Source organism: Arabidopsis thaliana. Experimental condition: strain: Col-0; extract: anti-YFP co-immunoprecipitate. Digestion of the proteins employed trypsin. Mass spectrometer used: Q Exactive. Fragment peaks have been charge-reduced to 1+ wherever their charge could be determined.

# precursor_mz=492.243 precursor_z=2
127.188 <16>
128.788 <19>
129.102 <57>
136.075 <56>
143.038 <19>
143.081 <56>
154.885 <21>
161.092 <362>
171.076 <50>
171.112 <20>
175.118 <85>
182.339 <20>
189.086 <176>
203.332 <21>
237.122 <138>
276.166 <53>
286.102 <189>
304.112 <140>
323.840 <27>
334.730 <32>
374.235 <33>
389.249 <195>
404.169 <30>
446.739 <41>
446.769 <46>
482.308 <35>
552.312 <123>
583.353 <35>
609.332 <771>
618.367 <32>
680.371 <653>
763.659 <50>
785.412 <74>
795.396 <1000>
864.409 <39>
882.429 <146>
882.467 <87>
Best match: TSDAGYLTR
Confidence: secure
PTMs: none; Elemental formula: C41H66N12O16; Source protein: DNA-directed RNA polymerase subunit beta'' (rpoC2, P56764); Position in protein: 196-204; Precursor neutral mass: 982.471 Da
Interpreted peaks: 175.118 = y1; 276.166 = y2; 389.249 = y3; 552.312 = y4; 609.332 = y5; 680.371 = y6; 795.396 = y7; 882.429 = y8; 189.086 = b2; 304.112 = b3; 864.409 = y8-H2O; 171.076 = b2-H2O; 286.102 = b3-H2O; 161.092 = a2; 136.075 = immonium Y